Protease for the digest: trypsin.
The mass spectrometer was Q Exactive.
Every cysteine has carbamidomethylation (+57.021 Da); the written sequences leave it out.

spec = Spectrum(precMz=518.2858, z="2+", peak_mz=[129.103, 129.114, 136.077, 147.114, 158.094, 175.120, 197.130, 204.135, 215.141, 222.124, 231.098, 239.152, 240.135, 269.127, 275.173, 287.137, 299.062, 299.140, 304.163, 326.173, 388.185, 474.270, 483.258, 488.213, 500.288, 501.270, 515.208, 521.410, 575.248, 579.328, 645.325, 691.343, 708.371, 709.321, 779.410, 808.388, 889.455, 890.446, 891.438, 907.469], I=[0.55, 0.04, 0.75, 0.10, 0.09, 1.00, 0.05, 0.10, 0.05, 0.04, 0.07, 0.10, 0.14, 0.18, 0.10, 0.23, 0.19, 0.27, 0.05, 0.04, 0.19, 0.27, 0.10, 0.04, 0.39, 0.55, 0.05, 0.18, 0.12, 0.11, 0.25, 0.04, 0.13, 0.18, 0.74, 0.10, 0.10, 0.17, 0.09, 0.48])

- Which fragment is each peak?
  175.120: y1 +R, 579.328: y4 +QYL, 708.371: y5 +E, 779.410: y6 +A, 907.469: y7 +Q, 158.094: y1-NH3, 691.343: y5-NH3, 889.455: y7-H2O, 890.446: y7-NH3, 239.152: b2-H2O, 240.135: b2-NH3, 129.114: imm R, 136.077: imm Y

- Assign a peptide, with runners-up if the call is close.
  KQAEQYLR
Chance of being right: 99%
Other possibilities: none

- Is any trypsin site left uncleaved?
  missed=1; after K1.